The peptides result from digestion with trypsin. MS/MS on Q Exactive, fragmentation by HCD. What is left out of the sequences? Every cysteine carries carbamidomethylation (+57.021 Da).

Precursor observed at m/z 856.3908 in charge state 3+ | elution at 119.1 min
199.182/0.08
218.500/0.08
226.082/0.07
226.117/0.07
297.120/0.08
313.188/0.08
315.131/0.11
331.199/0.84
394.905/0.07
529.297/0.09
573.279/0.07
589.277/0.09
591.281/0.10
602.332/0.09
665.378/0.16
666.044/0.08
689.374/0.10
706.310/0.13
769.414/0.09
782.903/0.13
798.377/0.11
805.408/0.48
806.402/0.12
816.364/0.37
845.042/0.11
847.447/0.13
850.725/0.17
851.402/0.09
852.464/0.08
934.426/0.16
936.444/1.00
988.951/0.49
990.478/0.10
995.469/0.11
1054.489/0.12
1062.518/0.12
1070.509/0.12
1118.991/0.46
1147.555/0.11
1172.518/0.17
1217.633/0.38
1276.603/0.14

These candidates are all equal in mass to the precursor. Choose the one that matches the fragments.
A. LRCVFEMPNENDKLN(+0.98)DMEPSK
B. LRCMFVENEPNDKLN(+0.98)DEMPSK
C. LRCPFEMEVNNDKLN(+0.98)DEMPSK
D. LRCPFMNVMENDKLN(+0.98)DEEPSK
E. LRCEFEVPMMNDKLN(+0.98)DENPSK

The answer is LRCVFEMPNENDKLN(+0.98)DMEPSK, option A. Ion matches (b and y): 14 for A, 11 for B, 9 for C, 3 for D and 2 for E.

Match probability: 98%
Ions assigned: 313.188 = y_3-18 | 331.199 = y_3 | 529.297 = b_4 | 573.279 = y_5-18 | 589.277 = y_10^2 | 591.281 = y_5 | 706.310 = y_6 | 805.408 = b_6 | 816.364 = y_14^2 | 850.725 = precursor-17^3 | 934.426 = y_8 | 936.444 = b_7 | 988.951 = b_16^2 | 1062.518 = y_9 | 1118.991 = b_18^2 | 1147.555 = b_9 | 1276.603 = b_10